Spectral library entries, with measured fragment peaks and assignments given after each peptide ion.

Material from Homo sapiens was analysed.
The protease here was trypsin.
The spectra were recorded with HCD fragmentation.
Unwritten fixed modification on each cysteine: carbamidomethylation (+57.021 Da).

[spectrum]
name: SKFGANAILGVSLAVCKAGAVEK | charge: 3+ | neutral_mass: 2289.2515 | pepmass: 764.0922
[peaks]
101.071,4.3
102.055,5.7 = Imm-E
110.072,21.3
120.081,23.0 = Imm-F
129.102,100.0 = y1-18
130.065,8.9
130.086,13.6 = y1-17
136.076,16.3
143.118,5.6
147.113,19.6 = y1
157.097,5.1
159.092,14.5
169.134,4.9
171.112,6.2
173.129,15.5
175.119,12.7
183.149,3.8
185.128,4.4
186.087,4.6
187.144,5.6
197.129,4.7
198.124,4.6 = b2-18
199.180,4.2
201.123,12.7
215.139,5.3
216.134,16.0 = b2
219.149,3.9
226.119,4.7
228.134,3.9 = internal-GAV
240.134,7.6
258.144,8.8 = y2-18
276.157,5.0 = y2
289.133,4.6
299.171,6.5 = internal-NAI
314.145,8.2 = internal-GANA
345.192,4.8 = b3-18
363.203,6.4 = b3
416.193,4.0
431.725,3.9 = y8(2+)
437.254,8.3
461.212,5.1
503.284,7.5 = y5
529.277,3.9
574.319,12.9 = y6
587.297,7.7 = b6-18
674.346,9.3
676.341,5.6 = b7
699.422,7.3
702.414,9.7 = y7
789.377,13.5
862.448,16.0 = y8
902.466,12.0
913.504,5.7
945.479,15.5
959.528,7.1 = b10
961.514,11.8 = y9
977.501,5.8
1030.552,5.0
1032.551,13.1 = y10
1127.624,4.2 = b12-18
1145.631,6.5 = b12
1232.657,9.8 = y12
1260.604,4.8
1388.750,6.4 = y14
Reliability: very strong, 99%

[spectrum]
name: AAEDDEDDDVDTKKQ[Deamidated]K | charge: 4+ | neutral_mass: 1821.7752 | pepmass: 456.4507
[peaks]
110.071,6.5
115.087,14.9 = a2
120.081,100.0
129.102,35.6 = y1-18
130.050,4.5
130.086,11.8 = y1-17
143.082,19.4 = b2
143.118,4.9
147.113,18.8 = y1
173.093,6.1
175.119,11.4
181.061,4.0
185.056,9.3
187.108,15.1
199.072,5.7
201.088,7.8
203.067,10.2
215.103,6.2
217.083,4.6
217.097,14.2
227.067,11.6
231.062,17.6
234.124,6.2
240.135,6.5
245.077,10.2
245.092,8.1
258.145,18.2 = y2-18
262.119,10.6
272.125,9.9 = b3
276.156,21.3 = y2
316.114,5.3 = internal-AED
317.201,7.1 = y5(2+)
342.094,13.4 = internal-EDD-18
346.089,11.9 = internal-DDD
360.104,10.5 = internal-EDD
374.714,6.0 = y6(2+)
387.152,9.2 = b4
391.182,5.4
404.251,9.4 = y3
415.244,4.1 = y7-18(2+)
424.248,9.7 = y7(2+)
431.141,4.6 = internal-AEDD
478.214,5.5
481.761,13.3 = y8(2+)
484.168,5.0 = b5-18
502.178,15.1 = b5
530.274,4.0 = y9-18(2+)
530.770,5.2
532.345,5.6 = y4
535.237,22.4
539.275,17.5 = y9(2+)
587.783,4.4 = y10-18(2+)
596.789,20.6 = y10(2+)
602.314,4.6
633.394,11.7 = y5
643.302,4.4
650.264,42.8
652.306,6.3 = y11-18(2+)
729.271,4.1
730.412,4.3 = y6-18
747.280,22.7
748.421,24.8 = y6
764.307,33.7
847.492,5.8 = y7
Reliability: very strong, 99%

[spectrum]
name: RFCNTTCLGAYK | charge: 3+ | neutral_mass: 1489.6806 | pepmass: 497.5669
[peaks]
104.053,50.9
110.072,21.7
111.044,18.3
119.082,23.0
120.081,17.8 = Imm-F
129.055,36.0
129.102,69.7 = y1-18
130.086,17.8 = y1-17
133.043,37.5 = Imm-C(cam)
136.076,31.0 = Imm-Y
143.118,19.2
147.065,12.4
147.113,37.2 = y1
171.076,11.1
173.128,100.0
175.120,14.4
187.144,27.5
201.123,33.0
262.085,34.5
297.243,11.1
304.176,15.6 = b2
310.176,32.8 = y2
314.949,11.1
317.151,21.2
317.647,13.9
330.136,16.7
331.146,46.2 = b5-18(2+)
340.153,25.6 = b5(2+)
356.684,19.4
359.162,13.6
367.674,17.4
368.170,13.4
372.665,26.8
373.158,16.2
381.216,11.3 = y3
381.671,29.1 = b6-18(2+)
384.225,21.7
402.180,12.5 = internal-CLGA
403.205,22.1
406.169,14.3
438.235,74.9 = y4
445.211,13.4
464.207,27.1 = b3
470.309,13.9
471.200,18.2
485.558,23.6
531.291,16.3
551.320,52.4 = y5
573.312,81.7
578.250,58.1 = b4
632.375,40.4
661.290,16.2 = b5-18
679.297,21.0 = b5
704.349,24.7
711.349,87.1 = y6
716.283,27.8
731.441,38.1
762.334,14.7 = b6-18
779.353,15.7
780.347,18.3 = b6
787.324,30.4
793.336,75.6
811.329,17.9
812.400,33.9 = y7
Reliability: very strong, 99%